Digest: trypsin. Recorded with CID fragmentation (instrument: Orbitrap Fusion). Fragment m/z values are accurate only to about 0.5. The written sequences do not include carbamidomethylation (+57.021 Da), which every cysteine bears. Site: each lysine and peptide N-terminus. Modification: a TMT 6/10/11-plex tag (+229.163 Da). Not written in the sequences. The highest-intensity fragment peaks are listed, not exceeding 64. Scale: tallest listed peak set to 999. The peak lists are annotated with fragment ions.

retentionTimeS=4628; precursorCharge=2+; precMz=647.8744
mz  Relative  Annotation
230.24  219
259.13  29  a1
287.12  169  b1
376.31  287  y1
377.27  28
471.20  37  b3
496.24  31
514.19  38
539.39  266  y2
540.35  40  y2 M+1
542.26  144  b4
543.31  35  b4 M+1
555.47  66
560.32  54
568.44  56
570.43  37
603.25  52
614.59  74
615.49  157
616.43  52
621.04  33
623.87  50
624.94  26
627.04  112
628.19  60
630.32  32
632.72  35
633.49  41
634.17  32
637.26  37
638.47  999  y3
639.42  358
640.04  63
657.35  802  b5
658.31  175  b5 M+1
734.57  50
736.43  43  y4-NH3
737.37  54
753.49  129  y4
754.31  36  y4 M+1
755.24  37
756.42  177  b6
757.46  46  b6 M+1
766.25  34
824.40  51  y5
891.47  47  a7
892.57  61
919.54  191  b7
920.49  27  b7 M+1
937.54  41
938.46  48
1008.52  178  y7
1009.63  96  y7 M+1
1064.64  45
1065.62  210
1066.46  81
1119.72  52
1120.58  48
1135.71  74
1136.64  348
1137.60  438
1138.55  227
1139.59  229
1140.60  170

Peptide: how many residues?
Peptide length = 8 residues.

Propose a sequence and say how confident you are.
GPSADVYK (secure, 99%)

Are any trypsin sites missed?
Zero missed sites.

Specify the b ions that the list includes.
b1, b3, b4, b5, b6 and b7.

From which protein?
Protein mono-ADP-ribosyltransferase PARP14 (PARP14, Q460N5), residues 512 to 519.

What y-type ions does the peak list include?
y1, y2, y3, y4, y5 and y7.